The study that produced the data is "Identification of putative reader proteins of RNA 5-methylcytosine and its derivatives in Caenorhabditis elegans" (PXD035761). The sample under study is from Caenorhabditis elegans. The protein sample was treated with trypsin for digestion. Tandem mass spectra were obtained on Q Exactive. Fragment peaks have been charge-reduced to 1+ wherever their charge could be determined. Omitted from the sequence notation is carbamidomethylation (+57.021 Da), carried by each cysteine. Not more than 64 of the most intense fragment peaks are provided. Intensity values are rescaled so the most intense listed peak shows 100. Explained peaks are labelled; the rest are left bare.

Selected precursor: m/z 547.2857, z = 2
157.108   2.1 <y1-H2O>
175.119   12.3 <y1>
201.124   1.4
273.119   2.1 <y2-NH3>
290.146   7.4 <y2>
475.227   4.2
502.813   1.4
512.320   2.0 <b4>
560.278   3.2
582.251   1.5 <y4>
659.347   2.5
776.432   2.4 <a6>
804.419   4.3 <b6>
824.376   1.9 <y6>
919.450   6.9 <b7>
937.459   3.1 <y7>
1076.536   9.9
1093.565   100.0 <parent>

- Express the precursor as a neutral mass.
  1092.557 Da, obtained as 2 × (m/z − 1.00728).

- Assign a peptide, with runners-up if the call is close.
  RIIEYEDR
Certainty: 99%